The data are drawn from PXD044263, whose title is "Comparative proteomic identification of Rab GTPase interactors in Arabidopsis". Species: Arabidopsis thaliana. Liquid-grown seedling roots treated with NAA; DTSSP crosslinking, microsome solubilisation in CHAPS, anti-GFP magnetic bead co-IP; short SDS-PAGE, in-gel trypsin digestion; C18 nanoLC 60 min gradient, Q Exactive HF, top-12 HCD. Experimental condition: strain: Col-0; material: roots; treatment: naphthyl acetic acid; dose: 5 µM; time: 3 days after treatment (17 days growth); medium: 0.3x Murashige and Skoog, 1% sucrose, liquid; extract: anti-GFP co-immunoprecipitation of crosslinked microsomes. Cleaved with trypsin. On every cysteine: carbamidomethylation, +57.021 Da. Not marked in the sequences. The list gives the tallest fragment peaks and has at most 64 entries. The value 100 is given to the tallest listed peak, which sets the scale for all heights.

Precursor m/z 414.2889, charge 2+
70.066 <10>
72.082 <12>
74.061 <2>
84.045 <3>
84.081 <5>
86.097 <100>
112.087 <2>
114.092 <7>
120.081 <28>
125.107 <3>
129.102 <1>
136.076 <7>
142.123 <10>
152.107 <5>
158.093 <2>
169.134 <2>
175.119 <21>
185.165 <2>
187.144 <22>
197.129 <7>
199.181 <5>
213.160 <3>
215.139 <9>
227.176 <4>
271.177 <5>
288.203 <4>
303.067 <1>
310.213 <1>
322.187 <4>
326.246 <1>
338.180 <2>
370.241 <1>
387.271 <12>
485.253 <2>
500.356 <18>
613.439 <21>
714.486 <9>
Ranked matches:
#1 LTLLVLR	99%
Modified residues: none
Monoisotopic mass: 826.5640 Da
Intensity explained: 75%
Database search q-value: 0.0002
Assignments:
72.08 imm. V
74.06 imm. T
86.10 imm. L/I
112.09 imm. R-NH3
158.09 y1-NH3
175.12 y1
185.17 internal LV-CO
187.14 a2
197.13 b2-H2O
199.18 internal LL-CO
213.16 internal LV
215.14 b2
227.18 internal LL
271.18 y2-NH3
288.20 y2
310.21 b3-H2O
326.25 internal LLV
370.24 y3-NH3
387.27 y3
500.36 y4
613.44 y5
714.49 y6